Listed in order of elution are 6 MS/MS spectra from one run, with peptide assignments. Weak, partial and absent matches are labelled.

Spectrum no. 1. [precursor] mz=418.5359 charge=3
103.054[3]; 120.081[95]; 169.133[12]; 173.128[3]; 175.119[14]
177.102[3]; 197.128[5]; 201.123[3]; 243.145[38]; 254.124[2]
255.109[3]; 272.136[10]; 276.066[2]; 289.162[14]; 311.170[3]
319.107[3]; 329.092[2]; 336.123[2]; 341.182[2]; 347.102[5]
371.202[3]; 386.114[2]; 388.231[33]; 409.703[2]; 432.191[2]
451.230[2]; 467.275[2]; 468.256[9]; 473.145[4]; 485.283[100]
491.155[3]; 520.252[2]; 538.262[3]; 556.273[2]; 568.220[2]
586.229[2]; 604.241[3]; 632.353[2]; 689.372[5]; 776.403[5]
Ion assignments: none
ID: unidentified
Precursor neutral mass: 1252.586 Da

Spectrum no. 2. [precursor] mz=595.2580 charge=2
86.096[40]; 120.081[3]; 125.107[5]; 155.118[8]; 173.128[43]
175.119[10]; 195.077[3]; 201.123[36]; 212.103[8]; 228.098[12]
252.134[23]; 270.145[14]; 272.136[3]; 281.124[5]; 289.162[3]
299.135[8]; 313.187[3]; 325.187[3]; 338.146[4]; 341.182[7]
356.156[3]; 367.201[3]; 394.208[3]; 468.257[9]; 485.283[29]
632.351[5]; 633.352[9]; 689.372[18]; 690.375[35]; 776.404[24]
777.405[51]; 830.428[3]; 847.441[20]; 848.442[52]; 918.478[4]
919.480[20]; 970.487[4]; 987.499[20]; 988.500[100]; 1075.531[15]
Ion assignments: none
ID: unassigned
Precursor neutral mass: 1188.501 Da

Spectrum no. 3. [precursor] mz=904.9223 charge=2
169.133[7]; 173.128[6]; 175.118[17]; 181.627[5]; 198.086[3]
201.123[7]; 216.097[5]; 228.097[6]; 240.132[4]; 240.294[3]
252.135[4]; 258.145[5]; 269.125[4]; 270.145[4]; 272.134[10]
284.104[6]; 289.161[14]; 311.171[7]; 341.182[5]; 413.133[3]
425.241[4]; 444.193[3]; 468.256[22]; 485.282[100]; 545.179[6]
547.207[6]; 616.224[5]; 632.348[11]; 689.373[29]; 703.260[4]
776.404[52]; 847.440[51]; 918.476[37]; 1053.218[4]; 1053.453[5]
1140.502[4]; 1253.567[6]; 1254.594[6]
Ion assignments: none
ID: no confident match
Precursor neutral mass: 1807.830 Da

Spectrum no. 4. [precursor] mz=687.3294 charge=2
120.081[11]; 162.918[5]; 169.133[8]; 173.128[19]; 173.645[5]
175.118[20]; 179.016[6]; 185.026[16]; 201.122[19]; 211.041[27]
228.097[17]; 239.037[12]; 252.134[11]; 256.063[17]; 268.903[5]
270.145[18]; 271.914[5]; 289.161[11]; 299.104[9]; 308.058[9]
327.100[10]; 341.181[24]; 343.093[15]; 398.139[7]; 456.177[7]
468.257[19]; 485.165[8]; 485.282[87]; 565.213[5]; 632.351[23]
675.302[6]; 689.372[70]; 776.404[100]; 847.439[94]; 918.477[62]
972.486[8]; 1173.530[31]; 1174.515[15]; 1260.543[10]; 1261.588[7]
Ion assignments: none
ID: none found
Precursor neutral mass: 1372.644 Da

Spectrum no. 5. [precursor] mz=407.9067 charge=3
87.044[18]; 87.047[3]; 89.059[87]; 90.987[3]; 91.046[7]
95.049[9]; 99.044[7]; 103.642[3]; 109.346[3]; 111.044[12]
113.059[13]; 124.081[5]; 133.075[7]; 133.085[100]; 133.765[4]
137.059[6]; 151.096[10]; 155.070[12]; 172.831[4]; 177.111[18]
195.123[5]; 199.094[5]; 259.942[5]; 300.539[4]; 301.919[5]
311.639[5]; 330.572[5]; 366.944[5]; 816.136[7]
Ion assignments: none
ID: no reliable match
Precursor neutral mass: 1220.698 Da

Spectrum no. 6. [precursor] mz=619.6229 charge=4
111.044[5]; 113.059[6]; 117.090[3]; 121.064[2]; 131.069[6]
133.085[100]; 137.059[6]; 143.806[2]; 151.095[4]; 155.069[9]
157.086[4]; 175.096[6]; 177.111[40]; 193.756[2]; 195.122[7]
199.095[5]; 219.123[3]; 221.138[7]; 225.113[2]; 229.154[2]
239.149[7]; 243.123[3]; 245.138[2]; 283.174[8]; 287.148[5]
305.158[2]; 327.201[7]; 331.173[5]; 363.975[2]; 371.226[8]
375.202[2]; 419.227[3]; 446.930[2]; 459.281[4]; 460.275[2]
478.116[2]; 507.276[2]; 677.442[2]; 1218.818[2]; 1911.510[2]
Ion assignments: none
ID: unassigned
Precursor neutral mass: 2474.462 Da

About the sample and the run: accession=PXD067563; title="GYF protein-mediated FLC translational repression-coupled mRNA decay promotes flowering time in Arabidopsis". Organism: Arabidopsis thaliana. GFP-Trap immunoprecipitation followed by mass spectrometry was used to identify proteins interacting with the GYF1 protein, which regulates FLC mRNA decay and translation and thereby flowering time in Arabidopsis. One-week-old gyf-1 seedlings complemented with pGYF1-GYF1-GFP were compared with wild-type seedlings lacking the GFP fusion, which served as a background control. The proteins had been digested by trypsin. Tandem mass spectra were obtained on Orbitrap Eclipse by means of HCD fragmentation.